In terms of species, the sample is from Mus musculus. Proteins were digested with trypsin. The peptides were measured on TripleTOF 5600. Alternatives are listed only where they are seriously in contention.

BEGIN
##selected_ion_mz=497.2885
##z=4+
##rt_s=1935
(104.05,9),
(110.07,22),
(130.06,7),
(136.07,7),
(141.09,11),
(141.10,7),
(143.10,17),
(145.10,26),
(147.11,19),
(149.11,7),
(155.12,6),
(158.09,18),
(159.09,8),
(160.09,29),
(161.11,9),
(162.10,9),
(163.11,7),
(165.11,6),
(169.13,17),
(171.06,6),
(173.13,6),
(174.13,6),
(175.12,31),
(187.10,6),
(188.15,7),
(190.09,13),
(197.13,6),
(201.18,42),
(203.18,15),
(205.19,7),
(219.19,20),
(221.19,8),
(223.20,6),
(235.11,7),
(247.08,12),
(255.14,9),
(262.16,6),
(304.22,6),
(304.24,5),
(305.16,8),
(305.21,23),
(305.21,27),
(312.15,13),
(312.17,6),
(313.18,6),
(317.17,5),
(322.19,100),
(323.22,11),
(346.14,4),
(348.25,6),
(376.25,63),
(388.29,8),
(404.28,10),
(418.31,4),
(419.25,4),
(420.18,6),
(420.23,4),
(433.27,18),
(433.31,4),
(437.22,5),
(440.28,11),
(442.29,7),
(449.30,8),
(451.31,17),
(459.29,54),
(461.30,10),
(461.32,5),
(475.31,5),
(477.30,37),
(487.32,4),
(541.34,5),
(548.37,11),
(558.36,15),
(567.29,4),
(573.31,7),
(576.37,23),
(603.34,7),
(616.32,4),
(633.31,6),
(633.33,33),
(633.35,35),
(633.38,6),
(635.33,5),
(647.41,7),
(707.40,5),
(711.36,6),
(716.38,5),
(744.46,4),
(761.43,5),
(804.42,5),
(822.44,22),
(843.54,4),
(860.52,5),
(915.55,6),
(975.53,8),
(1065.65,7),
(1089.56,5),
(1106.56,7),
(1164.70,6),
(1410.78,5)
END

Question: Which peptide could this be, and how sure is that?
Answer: [iTRAQ8plex]-ATVMDVK[iTRAQ8plex]PVDFR, confident

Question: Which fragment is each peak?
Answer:
175.12: y(1)
322.19: y(2)
437.22: y(3)
633.33: y(5)
317.17: y(5)++
1065.65: y(6)
1164.70: y(7)
1410.78: y(9)
376.25: b(1)
477.30: b(2)
576.37: b(3)
707.40: b(4)
822.44: b(5)
305.16: y(2)-NH3
420.18: y(3)-NH3
616.32: y(5)-NH3
459.29: b(2)-H2O
558.36: b(3)-H2O
804.42: b(5)-H2O
348.25: a(1)
449.30: a(2)
548.37: a(3)
346.14: int. VMD
647.41: int. DVK[iTRAQ8plex]
104.05: immonium M
305.21: whole tag

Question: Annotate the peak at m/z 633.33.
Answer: m/z 633.33 is labelled y(5), which refers to the last 5 residues (PVDFR), charge 1+.

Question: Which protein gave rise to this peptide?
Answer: Replication protein A 70 kDa DNA-binding subunit (Rpa1, Q8VEE4), residues 598 to 609.

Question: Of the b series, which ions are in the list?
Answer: b1, b2, b3, b4 and b5.